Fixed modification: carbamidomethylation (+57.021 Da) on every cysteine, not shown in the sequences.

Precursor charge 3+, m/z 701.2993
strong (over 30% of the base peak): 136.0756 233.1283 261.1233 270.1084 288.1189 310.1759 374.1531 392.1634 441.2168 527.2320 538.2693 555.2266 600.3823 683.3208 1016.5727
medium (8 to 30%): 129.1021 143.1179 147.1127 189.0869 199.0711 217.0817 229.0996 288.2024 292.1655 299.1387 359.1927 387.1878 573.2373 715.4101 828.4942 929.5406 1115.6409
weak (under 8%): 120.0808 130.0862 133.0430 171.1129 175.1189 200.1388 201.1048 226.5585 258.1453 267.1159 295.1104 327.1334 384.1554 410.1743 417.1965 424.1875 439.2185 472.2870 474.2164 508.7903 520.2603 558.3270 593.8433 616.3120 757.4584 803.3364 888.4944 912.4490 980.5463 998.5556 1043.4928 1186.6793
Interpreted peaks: y1 +K 147.1127, y3 +YE 439.2185, y7 912.4490, y8 +M 1043.4928, y13 2+ 803.3364, b2 +YY 327.1334, b3 +G 384.1554, y1-H2O 129.1021, y1-NH3 130.0862, y2-H2O 258.1453, a2 299.1387, imm(C(cam)) 133.0430, imm(Y) 136.0756
Match: YYGICGGCQMMDVKYEK
P(correct): 90%
Mods: only the fixed ones
Molecular formula: C90H136N22O28S4
Precursor mass error: -0.8 ppm
Explained intensity: 12%
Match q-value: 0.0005
Protein match: 23S rRNA (Uracil-5-)-methyltransferase RumA (Ferpe_0753, H9UBH8)
Observed mass: 2100.876 Da

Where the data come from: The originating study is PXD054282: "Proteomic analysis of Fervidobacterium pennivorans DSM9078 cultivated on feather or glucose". The sample was obtained from Fervidobacterium pennivorans DSM 9078. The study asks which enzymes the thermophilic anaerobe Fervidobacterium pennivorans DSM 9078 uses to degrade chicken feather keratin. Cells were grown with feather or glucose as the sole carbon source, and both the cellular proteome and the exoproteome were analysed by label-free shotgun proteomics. Recorded for this sample: strain: DSM 9078; genome: CP003260. Digested with trypsin. For these measurements the instrument was Orbitrap Exploris 480.